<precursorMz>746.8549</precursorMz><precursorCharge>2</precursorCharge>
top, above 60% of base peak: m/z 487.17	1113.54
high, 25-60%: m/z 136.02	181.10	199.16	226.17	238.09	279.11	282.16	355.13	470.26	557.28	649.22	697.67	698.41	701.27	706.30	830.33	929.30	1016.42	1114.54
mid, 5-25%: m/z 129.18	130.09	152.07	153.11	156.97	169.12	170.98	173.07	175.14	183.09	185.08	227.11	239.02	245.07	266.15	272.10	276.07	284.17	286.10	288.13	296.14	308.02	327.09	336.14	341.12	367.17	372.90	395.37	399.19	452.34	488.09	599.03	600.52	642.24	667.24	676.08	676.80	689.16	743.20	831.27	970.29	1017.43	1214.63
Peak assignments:
mz,ion
175.14,y1
487.17,y4
701.27,y6
830.33,y7
929.30,y8
1016.42,y9
1113.54,y10
557.28,y10²⁺
1214.63,y11
279.11,b2
156.97,y1-H2O
245.07,y2-NH3
181.10,b2-H3PO4
282.16,b3-H3PO4
697.67,parent-H3PO4²⁺
488.09,y4 iso1
831.27,y7 iso1
1017.43,y9 iso1
1114.54,y10 iso1
Candidate: T[Phospho]PTPSVETLPQSR, probability 65% or TPT[Phospho]PSVETLPQSR, probability 30%
Species: Mus musculus

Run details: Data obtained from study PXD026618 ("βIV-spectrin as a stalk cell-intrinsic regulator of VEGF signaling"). Source species: Mus musculus. The sample: material: endothelial cells; extract: phosphopeptide enrichment, TiO2. Instrument used: Orbitrap Fusion Lumos. The fragment scans are low resolution (about ±0.5 m/z).